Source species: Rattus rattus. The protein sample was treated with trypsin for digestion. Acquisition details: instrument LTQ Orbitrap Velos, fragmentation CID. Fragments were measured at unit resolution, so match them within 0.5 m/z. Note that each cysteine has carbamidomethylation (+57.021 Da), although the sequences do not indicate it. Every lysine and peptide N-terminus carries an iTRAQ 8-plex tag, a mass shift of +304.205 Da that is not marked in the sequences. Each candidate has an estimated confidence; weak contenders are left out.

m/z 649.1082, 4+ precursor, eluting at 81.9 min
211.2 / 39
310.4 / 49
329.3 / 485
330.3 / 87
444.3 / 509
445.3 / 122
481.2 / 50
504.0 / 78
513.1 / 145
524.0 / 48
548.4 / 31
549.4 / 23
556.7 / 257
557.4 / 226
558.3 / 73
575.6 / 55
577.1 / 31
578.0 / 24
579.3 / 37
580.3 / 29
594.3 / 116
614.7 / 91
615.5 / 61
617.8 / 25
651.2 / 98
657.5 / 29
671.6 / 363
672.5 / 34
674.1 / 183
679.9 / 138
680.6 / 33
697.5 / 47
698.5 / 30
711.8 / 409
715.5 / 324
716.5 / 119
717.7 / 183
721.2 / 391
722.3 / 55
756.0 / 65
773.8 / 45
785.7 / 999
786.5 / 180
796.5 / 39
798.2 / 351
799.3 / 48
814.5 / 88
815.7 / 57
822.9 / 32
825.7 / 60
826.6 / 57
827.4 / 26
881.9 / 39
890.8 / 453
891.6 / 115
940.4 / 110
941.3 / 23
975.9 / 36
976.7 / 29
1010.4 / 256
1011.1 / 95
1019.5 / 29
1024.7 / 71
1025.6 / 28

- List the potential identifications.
  EVEHSGTLALVEPLVASLDPGR, secure

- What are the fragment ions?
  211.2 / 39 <unassigned>
310.4 / 49 <unassigned>
329.3 / 485 <y3>
330.3 / 87 <unassigned>
444.3 / 509 <y4>
445.3 / 122 <y4 isotope>
481.2 / 50 <unassigned>
504.0 / 78 <unassigned>
513.1 / 145 <y10 2+>
524.0 / 48 <unassigned>
548.4 / 31 <unassigned>
549.4 / 23 <unassigned>
556.7 / 257 <unassigned>
557.4 / 226 <y5>
558.3 / 73 <y5 isotope>
575.6 / 55 <unassigned>
577.1 / 31 <unassigned>
578.0 / 24 <unassigned>
579.3 / 37 <unassigned>
580.3 / 29 <unassigned>
594.3 / 116 <unassigned>
614.7 / 91 <b9 2+>
615.5 / 61 <unassigned>
617.8 / 25 <unassigned>
651.2 / 98 <unassigned>
657.5 / 29 <unassigned>
671.6 / 363 <b10 2+>
672.5 / 34 <unassigned>
674.1 / 183 <unassigned>
679.9 / 138 <unassigned>
680.6 / 33 <unassigned>
697.5 / 47 <y7-H2O>
698.5 / 30 <unassigned>
711.8 / 409 <unassigned>
715.5 / 324 <y7>
716.5 / 119 <y7 isotope>
717.7 / 183 <unassigned>
721.2 / 391 <b11 2+>
722.3 / 55 <unassigned>
756.0 / 65 <unassigned>
773.8 / 45 <unassigned>
785.7 / 999 <b12 2+>
786.5 / 180 <unassigned>
796.5 / 39 <y8-H2O>
798.2 / 351 <unassigned>
799.3 / 48 <unassigned>
814.5 / 88 <y8>
815.7 / 57 <unassigned>
822.9 / 32 <unassigned>
825.7 / 60 <unassigned>
826.6 / 57 <unassigned>
827.4 / 26 <unassigned>
881.9 / 39 <unassigned>
890.8 / 453 <b14 2+>
891.6 / 115 <unassigned>
940.4 / 110 <b15 2+>
941.3 / 23 <unassigned>
975.9 / 36 <unassigned>
976.7 / 29 <unassigned>
1010.4 / 256 <b17-H2O 2+>
1011.1 / 95 <unassigned>
1019.5 / 29 <unassigned>
1024.7 / 71 <y10>
1025.6 / 28 <y10 isotope>

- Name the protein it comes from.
  NAD(+) hydrolase SARM1 (Sarm1, D3ZUM2, Rattus norvegicus), residues 286 to 307.